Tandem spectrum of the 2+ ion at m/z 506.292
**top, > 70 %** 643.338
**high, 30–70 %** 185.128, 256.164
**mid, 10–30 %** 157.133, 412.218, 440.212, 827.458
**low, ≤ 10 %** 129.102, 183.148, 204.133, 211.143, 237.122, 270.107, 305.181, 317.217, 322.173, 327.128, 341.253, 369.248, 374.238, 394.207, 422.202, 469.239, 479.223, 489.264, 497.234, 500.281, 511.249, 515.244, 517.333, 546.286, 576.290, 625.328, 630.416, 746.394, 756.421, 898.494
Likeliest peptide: IAAIPGDGIGK, 99%
Modified residues: none
Intensity explained: 88%
Bonds covered: 9 of 10
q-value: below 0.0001
Identified fragments: 204.133 y2+, 317.217 y3+, 374.238 y4+, 489.264 y5+, 546.286 y6+, 643.338 y7+, 322.173 y7++, 756.421 y8+, 827.458 y9+, 898.494 y10+, 185.128 b2+, 256.164 b3+, 369.248 b4+, 129.102 y1-H2O+, 625.328 y7-H2O+, 157.133 a2+, 341.253 a4+, 183.148 internal-IP-CO, 211.143 internal-IP, 270.107 internal-PGD, 327.128 internal-PGDG, 440.212 internal-PGDGI, 497.234 internal-PGDGIG

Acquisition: The digest was prepared with trypsin. Fragment spectra were generated by HCD and measured on Orbitrap Fusion Lumos.